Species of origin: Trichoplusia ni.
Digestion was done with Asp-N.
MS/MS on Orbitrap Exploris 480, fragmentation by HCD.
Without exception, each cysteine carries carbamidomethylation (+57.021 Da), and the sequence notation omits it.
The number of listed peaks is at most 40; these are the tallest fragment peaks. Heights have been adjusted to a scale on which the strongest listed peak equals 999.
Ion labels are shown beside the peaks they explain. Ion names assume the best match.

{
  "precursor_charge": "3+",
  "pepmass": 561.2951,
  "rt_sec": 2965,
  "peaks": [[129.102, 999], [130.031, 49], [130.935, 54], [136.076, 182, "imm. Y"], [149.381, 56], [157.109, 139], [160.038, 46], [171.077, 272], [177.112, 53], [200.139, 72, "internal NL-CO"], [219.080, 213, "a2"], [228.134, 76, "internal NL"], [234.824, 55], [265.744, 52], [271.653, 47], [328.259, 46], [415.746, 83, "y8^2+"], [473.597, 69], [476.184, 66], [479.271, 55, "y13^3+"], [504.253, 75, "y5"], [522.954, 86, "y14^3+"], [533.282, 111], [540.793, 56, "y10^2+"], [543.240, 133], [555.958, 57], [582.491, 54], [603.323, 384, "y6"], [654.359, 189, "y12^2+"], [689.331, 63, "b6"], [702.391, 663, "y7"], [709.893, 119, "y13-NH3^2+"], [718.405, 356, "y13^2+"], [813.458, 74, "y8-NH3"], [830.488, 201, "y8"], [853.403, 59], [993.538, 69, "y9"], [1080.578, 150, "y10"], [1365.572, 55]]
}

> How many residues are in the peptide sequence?
15 residues long.

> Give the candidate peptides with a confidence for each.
{"DMKNLSYKVVRASNG": "99%"}